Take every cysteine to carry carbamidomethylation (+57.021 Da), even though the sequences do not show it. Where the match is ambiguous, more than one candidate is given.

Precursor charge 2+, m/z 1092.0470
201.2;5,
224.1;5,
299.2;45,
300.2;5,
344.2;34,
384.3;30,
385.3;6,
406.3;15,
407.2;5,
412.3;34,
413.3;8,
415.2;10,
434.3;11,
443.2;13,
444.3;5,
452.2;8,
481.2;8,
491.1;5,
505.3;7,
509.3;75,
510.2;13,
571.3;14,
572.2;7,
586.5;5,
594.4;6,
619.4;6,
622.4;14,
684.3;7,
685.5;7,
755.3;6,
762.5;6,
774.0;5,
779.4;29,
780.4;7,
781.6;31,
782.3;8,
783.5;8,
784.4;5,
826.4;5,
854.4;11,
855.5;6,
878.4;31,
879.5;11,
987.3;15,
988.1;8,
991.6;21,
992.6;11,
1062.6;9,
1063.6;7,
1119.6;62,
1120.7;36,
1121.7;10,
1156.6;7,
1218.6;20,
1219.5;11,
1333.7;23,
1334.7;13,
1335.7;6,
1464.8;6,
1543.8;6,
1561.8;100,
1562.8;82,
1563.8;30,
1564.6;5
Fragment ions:
y4 406.3
y5 505.3
y6 619.4
y7 779.4
y8 878.4
y9 991.6
y10 1062.6
y11 1119.6
y12 1218.6
y13 1333.7
y14 1464.8
y15 1561.8
y15^2 781.6
y20^2 987.3
b5 452.2
b6 509.3
b7 622.4
y2-NH3 201.2
y7-NH3 762.5
y15-H2O 1543.8
b5-H2O 434.3
b6-H2O 491.1
a6 481.2
a7 594.4
y4 M+1 407.2
b6 M+1 510.2
y7 M+1 780.4
y8 M+1 879.5
y9 M+1 992.6
y10 M+1 1063.6
y11 M+1 1120.7
y12 M+1 1219.5
y13 M+1 1334.7
y15 M+1 1562.8
Leading candidate: [Gln->pyro-Glu]-QVPSGGLPMDVGAIVCNVSTAK
Confidence: almost certain, 99%
Mods: cyclisation to pyroglutamate on the N-terminus
Formula: C93H155N25O31S2
Calculated mass: 2182.0762 Da
Share of listed intensity explained: 67%
Backbone bonds with an ion: 15 of 21
Measured neutral mass: 2182.079 Da

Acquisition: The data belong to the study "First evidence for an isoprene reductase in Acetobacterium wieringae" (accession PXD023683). Digestion protease: trypsin. Instrument: Orbitrap Fusion Lumos; fragmentation: HCD. Fragments were measured at unit resolution, so match them within 0.5 m/z.